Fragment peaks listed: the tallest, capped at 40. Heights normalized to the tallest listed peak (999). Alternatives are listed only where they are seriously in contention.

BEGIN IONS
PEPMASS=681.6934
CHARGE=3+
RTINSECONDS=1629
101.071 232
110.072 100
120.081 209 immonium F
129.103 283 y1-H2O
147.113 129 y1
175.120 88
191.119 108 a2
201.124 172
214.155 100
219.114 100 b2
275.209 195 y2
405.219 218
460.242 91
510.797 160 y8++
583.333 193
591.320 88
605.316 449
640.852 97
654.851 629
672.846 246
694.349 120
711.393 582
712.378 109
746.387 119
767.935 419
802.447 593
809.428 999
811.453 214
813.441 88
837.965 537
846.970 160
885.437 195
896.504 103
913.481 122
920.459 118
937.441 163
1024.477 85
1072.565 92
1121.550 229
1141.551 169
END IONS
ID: FAAEVKDFDPTRYIDKK (0.90)
Calculated mass: 2042.0473 Da; Error: +5.4 ppm; Protein: 3-oxoacyl-[acyl-carrier-protein] synthase 2 (SAMN02745219_01232, A0A1M6EKQ5); Precursor neutral mass: 2042.058 Da; Order not shown by the fragments: F1-A2, A3-D9, P10-D15

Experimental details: Species: Desulfofundulus sp. TPOSR. Conditions of this sample: strain: TPOSR (DSM 110707); genome: GCF_011393055.1; material: cells; treatment: lactate (20 mM) as electron donor; time: mid-exponential phase. Proteins were proteolysed with trypsin. Peptides were fragmented with HCD and the spectra were recorded on Orbitrap Exploris 480.